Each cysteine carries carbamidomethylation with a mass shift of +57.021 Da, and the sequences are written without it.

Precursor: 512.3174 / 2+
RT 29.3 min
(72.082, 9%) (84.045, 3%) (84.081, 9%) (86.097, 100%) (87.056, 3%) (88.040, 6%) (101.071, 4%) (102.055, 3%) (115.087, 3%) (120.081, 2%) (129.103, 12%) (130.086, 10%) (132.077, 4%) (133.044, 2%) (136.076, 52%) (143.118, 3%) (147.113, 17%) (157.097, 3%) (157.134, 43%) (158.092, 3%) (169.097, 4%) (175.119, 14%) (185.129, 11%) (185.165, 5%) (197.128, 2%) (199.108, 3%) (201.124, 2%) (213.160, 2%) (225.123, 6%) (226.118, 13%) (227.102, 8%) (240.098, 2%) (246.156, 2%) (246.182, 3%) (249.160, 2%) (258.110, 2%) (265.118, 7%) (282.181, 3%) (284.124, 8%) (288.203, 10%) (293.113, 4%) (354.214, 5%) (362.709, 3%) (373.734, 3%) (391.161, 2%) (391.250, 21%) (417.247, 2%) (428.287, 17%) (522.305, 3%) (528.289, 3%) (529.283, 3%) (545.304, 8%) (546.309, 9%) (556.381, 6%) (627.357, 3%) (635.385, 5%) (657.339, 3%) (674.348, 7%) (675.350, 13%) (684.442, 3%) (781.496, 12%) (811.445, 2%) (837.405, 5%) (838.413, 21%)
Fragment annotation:
84.045,Imm-Q-NH3
84.081,Imm-K-NH3
86.097,Imm-L/I
101.071,Imm-Q
102.055,a1
129.103,y1-H2O
130.086,y1-NH3
147.113,y1
225.123,b2-H2O
282.181,internal PAL
354.214,internal PQK
391.250,y7^2+
428.287,y4
522.305,internal PQKPA
556.381,y5
635.385,internal PQKPAL
684.442,y6
781.496,y7
Best hit: (ac)-SLPQKPALK
How sure: firm, 99%
Alternatives: n/a
Chemical formula: C47H82N12O13
Calculated monoisotopic mass: 1022.6124 Da
Mass error: +7.6 ppm
Matched intensity: 43%
Bond coverage: 5 of 8
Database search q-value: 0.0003
Protein match: Eukaryotic translation initiation factor 4 gamma 3 (EIF4G3, A0ABI8ALN3)
Precursor neutral mass: 1022.620 Da
Residues the ladder does not order: S1-L2, P6-L8
Likely also present: ALYEQEIR (2+, m/z 511.27): y1 175.119, b2 185.129, y2 288.203, y3 417.247, y4 545.304, y5 674.348, y6 837.405

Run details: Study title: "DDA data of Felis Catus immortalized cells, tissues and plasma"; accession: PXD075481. The specimen is from Felis catus. Recorded for this sample: material: brain tissue; health: healthy. Enzyme used for proteolysis: trypsin. Note that the data were acquired on Q Exactive HF with HCD fragmentation.